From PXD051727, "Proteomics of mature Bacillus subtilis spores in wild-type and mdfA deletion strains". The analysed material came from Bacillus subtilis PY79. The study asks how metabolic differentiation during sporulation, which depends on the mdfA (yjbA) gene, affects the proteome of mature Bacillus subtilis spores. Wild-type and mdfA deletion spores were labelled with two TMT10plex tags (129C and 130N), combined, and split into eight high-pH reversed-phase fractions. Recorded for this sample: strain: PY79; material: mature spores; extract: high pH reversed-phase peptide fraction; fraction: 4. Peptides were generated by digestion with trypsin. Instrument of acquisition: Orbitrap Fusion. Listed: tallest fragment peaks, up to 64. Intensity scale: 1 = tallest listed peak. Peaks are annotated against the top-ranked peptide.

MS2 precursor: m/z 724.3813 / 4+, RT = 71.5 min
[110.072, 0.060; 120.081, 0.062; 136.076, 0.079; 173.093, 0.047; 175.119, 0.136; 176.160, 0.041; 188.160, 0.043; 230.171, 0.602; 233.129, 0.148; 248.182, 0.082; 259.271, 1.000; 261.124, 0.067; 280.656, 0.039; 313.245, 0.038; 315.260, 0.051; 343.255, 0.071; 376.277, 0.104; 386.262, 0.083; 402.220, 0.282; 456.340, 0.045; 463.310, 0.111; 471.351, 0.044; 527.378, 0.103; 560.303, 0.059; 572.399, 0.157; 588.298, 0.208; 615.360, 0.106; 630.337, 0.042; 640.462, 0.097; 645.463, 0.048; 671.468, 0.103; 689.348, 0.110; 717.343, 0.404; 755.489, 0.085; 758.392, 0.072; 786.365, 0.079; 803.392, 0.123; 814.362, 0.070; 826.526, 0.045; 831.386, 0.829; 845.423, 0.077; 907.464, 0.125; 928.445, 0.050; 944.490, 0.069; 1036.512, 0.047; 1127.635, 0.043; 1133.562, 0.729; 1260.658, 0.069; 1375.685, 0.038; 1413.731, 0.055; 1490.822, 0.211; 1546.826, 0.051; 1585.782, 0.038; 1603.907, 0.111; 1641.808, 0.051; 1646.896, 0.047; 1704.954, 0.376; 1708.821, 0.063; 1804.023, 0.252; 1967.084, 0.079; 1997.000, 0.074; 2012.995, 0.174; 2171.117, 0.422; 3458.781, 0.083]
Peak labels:
| m/z | ion |
|---|---|
| 175.119 | y1 |
| 615.360 | y5 |
| 907.464 | y7 |
| 1036.512 | y8 |
| 1133.562 | y9 |
| 1490.822 | y10 |
| 1603.907 | y11 |
| 1704.954 | y12 |
| 1804.023 | y13 |
| 1967.084 | y14 |
| 402.220 | b2 |
| 588.298 | b3 |
| 717.343 | b4 |
| 831.386 | b5 |
| 928.445 | b6 |
| 814.362 | b5-NH3 |
| 560.303 | a3 |
| 689.348 | a4 |
| 803.392 | a5 |
| 233.129 | PY-CO internal |
| 261.124 | PY internal |
| 471.351 | LK[TMT6plex] internal |
| 572.399 | TLK[TMT6plex] internal |
| 671.468 | VTLK[TMT6plex] internal |
| 136.076 | imm. Y |
| 230.171 | cleaved tag |
Sequence: [TMT6plex]-GDWENPYVTLK[TMT6plex]PEYEAQQIR (confidence 99%)
Modifications: a TMT 6/10/11-plex tag on the N-terminus and a TMT 6/10/11-plex tag on K11; Chemical formula: C126[13C]8H202N30[15N]2O39; Theoretical neutral mass: 2893.5016 Da; Error: -1.9 ppm; Cleavages seen: 14 of 19; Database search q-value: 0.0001; From protein: Isoleucine--tRNA ligase (ileS, Q45477); Position in protein: 147-166; Taxon: Bacillus subtilis; Observed mass: 2893.496 Da; Stretches of unproven order: G1-D2, Y14-E15, A16-I19